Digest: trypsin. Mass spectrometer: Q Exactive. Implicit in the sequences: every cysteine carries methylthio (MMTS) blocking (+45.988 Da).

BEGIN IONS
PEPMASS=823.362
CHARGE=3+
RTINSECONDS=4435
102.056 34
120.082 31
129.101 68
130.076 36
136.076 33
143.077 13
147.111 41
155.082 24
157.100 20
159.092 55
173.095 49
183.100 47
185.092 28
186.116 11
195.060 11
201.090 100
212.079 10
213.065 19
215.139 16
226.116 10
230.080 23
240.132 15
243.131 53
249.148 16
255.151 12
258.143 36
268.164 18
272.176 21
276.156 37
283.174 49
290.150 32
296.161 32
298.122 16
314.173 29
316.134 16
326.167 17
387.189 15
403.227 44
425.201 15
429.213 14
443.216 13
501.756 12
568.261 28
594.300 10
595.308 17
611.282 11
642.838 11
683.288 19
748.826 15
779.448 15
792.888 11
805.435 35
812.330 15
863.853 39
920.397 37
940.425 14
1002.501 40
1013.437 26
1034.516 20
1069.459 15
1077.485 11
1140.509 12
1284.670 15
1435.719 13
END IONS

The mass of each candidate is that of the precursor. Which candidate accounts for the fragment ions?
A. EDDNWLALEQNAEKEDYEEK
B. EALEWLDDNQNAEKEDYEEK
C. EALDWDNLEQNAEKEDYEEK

Best fit: B

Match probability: 99%
Annotated peaks: 102.06 a1+, 129.10 y1-H2O+, 136.08 immonium Y, 147.11 y1+, 159.09 immonium W, 173.10 a2+, 201.09 b2+, 258.14 y2-H2O+, 276.16 y2+, 296.16 b3-H2O+, 314.17 b3+, 387.19 y3-H2O+, 425.20 b4-H2O+, 429.21 internal-LEW, 443.22 b4+, 568.26 y4+, 611.28 b5-H2O+, 683.29 y5+, 748.83 y12++, 812.33 y6+, 863.85 y14++, 920.40 y15++, 940.43 y7+, 1013.44 y16++, 1069.46 y8+, 1140.51 y9+